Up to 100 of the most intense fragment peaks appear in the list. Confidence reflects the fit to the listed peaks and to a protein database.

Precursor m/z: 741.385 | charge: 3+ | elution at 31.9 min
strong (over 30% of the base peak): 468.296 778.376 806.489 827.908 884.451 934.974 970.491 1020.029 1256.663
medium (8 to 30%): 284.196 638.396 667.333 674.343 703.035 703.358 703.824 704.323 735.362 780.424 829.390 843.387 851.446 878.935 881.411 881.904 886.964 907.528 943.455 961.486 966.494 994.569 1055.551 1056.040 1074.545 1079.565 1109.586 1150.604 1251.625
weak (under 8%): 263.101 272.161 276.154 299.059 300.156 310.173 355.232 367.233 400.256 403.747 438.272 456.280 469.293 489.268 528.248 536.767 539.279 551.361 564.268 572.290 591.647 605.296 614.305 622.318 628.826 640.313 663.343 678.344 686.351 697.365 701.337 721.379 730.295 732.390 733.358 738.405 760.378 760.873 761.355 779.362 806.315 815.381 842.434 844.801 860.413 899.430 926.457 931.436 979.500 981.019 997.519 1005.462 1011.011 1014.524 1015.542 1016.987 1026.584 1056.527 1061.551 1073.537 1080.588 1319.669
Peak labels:
mz,ion
310.173,y2
539.279,y5
667.333,y6
780.424,y7
851.446,y8
966.494,y9
1079.565,y10
1150.604,y11
703.035,y20^3
730.295,b7
843.387,b8
536.767,b10^2
572.290,b11^2
1256.663,b12
628.826,b12^2
686.351,b13^2
842.434,b16^2
1061.551,y10-18
738.405,y14-17^2
528.248,b10-17^2
Proposed peptide: DGQDKDAIKTALDALQAASYK
Est. probability: 0.90
Elemental formula: C95H156N26O35; Theoretical neutral mass: 2221.1226 Da; Cleavages seen: 11 of 20; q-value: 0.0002; Neutral mass: 2221.133 Da; Stretches of unproven order: G2-A7, K9-T10, A17-S19, Y20-K21
Another precursor seems to contribute: LLFDSTPAGLPPVR, 2+, precursor 741.92. Ions: b4 489.268, y6 638.396, y8 806.489, y10 994.569, b10 1015.542, y11 1109.586

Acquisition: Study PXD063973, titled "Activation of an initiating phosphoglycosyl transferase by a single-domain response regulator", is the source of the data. organism=Myxococcus xanthus DK 1622. Proteins were proteolysed with trypsin. The spectra come from Orbitrap Exploris 480, and fragmentation was by HCD.